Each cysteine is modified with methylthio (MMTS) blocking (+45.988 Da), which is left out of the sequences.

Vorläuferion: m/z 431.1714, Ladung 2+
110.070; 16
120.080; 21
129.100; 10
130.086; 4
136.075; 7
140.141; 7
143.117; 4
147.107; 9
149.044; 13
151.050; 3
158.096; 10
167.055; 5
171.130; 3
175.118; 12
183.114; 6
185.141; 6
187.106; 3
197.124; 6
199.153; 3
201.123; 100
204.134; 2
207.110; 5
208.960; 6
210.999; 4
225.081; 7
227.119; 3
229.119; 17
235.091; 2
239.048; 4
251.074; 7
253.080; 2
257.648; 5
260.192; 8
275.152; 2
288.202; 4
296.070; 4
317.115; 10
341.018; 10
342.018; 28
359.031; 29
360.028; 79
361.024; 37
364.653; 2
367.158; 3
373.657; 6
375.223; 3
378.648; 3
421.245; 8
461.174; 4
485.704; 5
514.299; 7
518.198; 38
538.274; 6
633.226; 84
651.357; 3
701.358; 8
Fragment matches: [(110.070, "imm(H)"), (175.118, "y1"), (201.123, "a2"), (229.119, "b2"), (317.115, "y5^2+"), (364.653, "y6-H2O^2+"), (373.657, "y6^2+"), (461.174, "y3"), (518.198, "y4"), (633.226, "y5")]
Proposed peptides:
  DLDGCHR [very high]
Chemical formula: C32H52N12O12S2 | Monoisotopic mass: 860.3269 Da | Mass error: +1.6 ppm | Intensity explained: 41% | Backbone bonds with an ion: 5 of 6 | Protein match: Nuclear disruption protein (HPBE_LOCUS1603, A0A183F610) | Species: Heligmosomoides polygyrus | Neutral mass: 860.328 Da | Peptide ends: one end was not made by the enzyme

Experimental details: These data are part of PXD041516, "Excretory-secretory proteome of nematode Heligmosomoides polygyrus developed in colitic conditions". The material is from Heligmosomoides polygyrus bakeri. Recorded for this sample: material: excretory-secretory products; time: L4 stage (6 days post infection). Digestion protease: trypsin. What were the spectra measured on? LTQ Orbitrap Elite.